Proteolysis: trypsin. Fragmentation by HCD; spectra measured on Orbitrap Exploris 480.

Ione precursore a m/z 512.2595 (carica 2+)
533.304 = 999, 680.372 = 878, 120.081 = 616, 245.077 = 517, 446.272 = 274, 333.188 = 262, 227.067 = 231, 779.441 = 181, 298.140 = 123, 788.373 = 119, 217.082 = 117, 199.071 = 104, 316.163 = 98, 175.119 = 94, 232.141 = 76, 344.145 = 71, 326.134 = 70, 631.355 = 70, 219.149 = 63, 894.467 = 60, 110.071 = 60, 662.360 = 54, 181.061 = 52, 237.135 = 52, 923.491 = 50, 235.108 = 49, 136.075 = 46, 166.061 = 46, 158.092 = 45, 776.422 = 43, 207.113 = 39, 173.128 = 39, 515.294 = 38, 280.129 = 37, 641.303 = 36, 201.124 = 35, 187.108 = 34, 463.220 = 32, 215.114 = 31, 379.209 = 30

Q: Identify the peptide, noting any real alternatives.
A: EDVFSITGR (high)

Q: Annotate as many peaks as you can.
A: 533.304 (y5); 680.372 (y6); 120.081 (immonium F); 245.077 (b2); 446.272 (y4); 333.188 (y3); 227.067 (b2-H2O); 779.441 (y7); 217.082 (a2); 316.163 (y3-NH3); 175.119 (y1); 232.141 (y2); 344.145 (b3); 326.134 (b3-H2O); 894.467 (y8); 662.360 (y6-H2O); 235.108 (internal FS); 158.092 (y1-NH3); 207.113 (internal FS-CO); 173.128 (internal SI-CO); 515.294 (y5-H2O); 201.124 (internal SI); 215.114 (y2-NH3)

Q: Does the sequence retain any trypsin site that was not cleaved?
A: The peptide contains none.

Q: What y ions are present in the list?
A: y1, y2, y3, y4, y5, y6, y7 and y8.